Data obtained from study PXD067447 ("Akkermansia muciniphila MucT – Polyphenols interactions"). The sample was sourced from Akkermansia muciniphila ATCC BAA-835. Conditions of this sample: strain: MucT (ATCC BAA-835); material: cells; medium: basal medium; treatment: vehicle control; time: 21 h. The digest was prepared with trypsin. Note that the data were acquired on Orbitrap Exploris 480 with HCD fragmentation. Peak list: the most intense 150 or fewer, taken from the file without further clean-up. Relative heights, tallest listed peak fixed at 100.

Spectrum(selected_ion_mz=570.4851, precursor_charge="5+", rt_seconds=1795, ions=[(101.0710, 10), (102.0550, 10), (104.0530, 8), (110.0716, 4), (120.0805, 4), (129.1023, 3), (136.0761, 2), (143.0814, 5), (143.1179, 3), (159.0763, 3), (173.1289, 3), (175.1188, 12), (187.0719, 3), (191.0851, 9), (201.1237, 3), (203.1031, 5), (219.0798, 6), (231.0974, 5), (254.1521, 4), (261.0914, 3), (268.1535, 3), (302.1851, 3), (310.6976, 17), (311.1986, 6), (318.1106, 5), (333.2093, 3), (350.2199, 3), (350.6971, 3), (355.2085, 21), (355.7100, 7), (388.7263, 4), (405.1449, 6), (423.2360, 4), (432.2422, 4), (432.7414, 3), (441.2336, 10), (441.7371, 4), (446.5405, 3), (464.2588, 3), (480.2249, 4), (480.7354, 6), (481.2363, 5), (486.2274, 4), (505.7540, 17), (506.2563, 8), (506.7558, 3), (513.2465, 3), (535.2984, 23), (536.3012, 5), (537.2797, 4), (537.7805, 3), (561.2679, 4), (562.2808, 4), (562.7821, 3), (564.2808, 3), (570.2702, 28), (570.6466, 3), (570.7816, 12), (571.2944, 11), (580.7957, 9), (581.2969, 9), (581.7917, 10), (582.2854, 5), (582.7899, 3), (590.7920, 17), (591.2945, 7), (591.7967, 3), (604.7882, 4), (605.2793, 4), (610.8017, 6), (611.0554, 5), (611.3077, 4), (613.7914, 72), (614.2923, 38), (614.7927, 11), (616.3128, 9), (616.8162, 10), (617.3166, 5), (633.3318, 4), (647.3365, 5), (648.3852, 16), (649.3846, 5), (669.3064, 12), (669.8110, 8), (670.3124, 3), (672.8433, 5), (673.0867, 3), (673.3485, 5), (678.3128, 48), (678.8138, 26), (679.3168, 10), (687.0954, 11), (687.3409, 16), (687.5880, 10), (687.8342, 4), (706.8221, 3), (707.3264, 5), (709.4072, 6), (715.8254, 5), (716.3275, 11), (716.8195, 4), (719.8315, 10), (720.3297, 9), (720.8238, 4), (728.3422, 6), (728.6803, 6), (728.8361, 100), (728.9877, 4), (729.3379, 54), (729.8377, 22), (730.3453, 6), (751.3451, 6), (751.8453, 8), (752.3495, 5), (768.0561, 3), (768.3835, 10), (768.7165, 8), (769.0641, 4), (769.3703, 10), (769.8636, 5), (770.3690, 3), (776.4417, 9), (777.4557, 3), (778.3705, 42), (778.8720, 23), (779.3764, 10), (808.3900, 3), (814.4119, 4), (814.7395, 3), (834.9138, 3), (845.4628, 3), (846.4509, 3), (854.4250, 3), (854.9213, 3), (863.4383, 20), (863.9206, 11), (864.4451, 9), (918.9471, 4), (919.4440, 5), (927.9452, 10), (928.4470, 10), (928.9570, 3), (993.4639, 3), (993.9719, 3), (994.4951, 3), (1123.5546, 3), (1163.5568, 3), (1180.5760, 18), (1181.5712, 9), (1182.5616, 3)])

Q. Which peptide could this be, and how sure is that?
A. LVHNALQSMEGIVTESEEGDSRYKR - 0.99

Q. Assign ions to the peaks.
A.
y1	175.1188
y5	709.4072
y5^2+	355.2085
y7^2+	441.2336
y8^2+	505.7540
y10^2+	613.7914
y11^2+	678.3128
y12^2+	728.8361
y12^3+	486.2274
y13^2+	778.3705
y14^2+	834.9138
y16^2+	927.9452
y17^2+	993.4639
b3	350.2199
b4	464.2588
b5	535.2984
b5^2+	268.1535
b6	648.3852
b7	776.4417
b7^2+	388.7263
b8^2+	432.2422
b10	1123.5546
b10^2+	562.2808
b11	1180.5760
b11^2+	590.7920
b12^2+	647.3365
y9-H2O^2+	561.2679
y10-H2O^2+	604.7882
y10-NH3^2+	605.2793
y11-H2O^2+	669.3064
y12-H2O^2+	719.8315
y13-H2O^2+	769.3703
y15-H2O^2+	854.4250
y16-H2O^2+	918.9471
b8-H2O	845.4628
b8-NH3	846.4509
b8-H2O^2+	423.2360
b11-NH3	1163.5568
b11-H2O^2+	581.7917
internal EG-CO	159.0763
internal VT-CO	173.1289
internal EG	187.0719
internal SM-CO	191.0851
internal VT	201.1237
internal TE-CO	203.1031
internal SM	219.0798
internal TE	231.0974
internal ME	261.0914
internal MEG	318.1106
internal SMEG	405.1449
Q immonium	101.0710
E immonium	102.0550
M immonium	104.0530
H immonium	110.0716
Y immonium	136.0761
y5^2+ 13C	355.7100
b8^2+ 13C	432.7414
y7^2+ 13C	441.7371
y8^2+ 13C	506.2563
y8^2+ 13C2	506.7558
b5 13C	536.3012
b10^2+ 13C	562.7821
b11^2+ 13C	591.2945
b11^2+ 13C2	591.7967
y10^2+ 13C	614.2923
y10^2+ 13C2	614.7927
b6 13C	649.3846
y11-H2O^2+ 13C	669.8110
y11-H2O^2+ 13C2	670.3124
y11^2+ 13C	678.8138
y11^2+ 13C2	679.3168
y12-H2O^2+ 13C	720.3297
y12^2+ 13C	729.3379
y12^2+ 13C2	729.8377
y12^2+ 13C3	730.3453
y13^2+ 13C	778.8720
y13^2+ 13C2	779.3764
y15-H2O^2+ 13C	854.9213
y16-H2O^2+ 13C	919.4440
y16^2+ 13C	928.4470
y16^2+ 13C2	928.9570
y17^2+ 13C	993.9719
b11 13C	1181.5712

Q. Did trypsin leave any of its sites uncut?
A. The count is 2, after R22 and K24.

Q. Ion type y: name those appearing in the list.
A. y1, y5, y7, y8, y10, y11, y12, y13, y14, y16 and y17.

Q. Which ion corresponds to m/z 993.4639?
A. m/z 993.4639 is identified as y17^2+, representing the last 17 residues (MEGIVTESEEGDSRYKR), charge 2+.